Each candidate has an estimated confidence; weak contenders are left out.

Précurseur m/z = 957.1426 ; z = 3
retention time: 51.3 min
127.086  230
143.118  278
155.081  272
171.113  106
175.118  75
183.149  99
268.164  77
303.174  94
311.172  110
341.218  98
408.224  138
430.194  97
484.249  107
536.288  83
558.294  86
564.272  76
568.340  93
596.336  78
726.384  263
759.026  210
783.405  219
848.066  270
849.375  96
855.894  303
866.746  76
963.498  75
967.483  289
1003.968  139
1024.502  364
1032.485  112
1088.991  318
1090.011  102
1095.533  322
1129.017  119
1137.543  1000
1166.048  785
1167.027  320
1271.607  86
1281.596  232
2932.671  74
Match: GLTGPIGPP[Oxidation]GP[Oxidation]AGAP[Oxidation]GDKGEAGPSGPAGPTGAR
Assignment confidence: 0.40
Measured neutral mass: 2868.406 Da
Assignments:
127.086 → int GP-28
143.118 → a2
155.081 → int GP
171.113 → b2
175.118 → y1
268.164 → int GPI
303.174 → y3
311.172 → b4-18
408.224 → b5-18
484.249 → y11^2
558.294 → y6
568.340 → a7
596.336 → b7
726.384 → y8
783.405 → y9
866.746 → y30^3
967.483 → y11
1003.968 → y23^2
1024.502 → y12
1032.485 → y24^2
1088.991 → y25^2
1095.533 → y13
1129.017 → y26-17^2
1137.543 → y26^2
1166.048 → y27^2
1281.596 → y15

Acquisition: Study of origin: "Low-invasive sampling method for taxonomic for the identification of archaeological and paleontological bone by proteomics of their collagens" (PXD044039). Tape-disc sampling of bone, urea extraction, 10 kDa filter eFASP tryptic digestion (or gelatinization and in-solution trypsin digestion for other sampling methods), C18 desalting; LC-MS/MS on Q Exactive Plus and MALDI FTICR MS. Recorded for this sample: material: bone. The protease used was trypsin. Mass spectrometer: Q Exactive Plus.